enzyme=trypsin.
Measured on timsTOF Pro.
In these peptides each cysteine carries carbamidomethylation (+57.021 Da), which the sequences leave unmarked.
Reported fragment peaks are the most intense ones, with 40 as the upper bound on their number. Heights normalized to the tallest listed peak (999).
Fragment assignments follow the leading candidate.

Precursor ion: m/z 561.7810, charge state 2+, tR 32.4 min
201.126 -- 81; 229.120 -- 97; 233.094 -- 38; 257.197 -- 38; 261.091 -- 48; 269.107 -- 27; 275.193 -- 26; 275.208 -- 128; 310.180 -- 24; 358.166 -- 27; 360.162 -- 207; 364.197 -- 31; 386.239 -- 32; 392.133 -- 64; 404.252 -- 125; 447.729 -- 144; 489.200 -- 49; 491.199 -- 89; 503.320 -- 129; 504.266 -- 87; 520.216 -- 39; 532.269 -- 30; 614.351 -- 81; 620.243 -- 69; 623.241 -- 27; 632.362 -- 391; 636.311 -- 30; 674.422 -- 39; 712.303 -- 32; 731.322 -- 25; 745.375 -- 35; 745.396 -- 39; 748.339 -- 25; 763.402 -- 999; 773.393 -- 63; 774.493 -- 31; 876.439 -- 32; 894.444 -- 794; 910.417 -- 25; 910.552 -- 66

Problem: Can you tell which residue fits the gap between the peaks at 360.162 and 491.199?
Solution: Gap 131.037: methionine (M), residue mass 131.040.

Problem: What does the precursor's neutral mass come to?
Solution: Using (m/z − 1.00728) × 2, the mass is 1121.547 Da.

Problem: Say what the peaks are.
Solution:
m/z 763.402: y6
m/z 894.444: y7
m/z 632.362: y5
m/z 360.162: b3
m/z 447.729: y7^2
m/z 503.320: y4
m/z 275.208: y2
m/z 404.252: y3
m/z 229.120: b2
m/z 491.199: b4
m/z 504.266: y8^2
m/z 201.126: a2
m/z 614.351: y5-H2O
m/z 620.243: b5
m/z 392.133: MME internal
m/z 489.200: MEVE internal
m/z 261.091: ME internal
m/z 745.396: y6-H2O
m/z 257.197: y2-H2O
m/z 233.094: ME-CO internal
m/z 386.239: y3-H2O
m/z 876.439: y7-H2O

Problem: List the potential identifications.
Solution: DLMMEVEKK, 0.99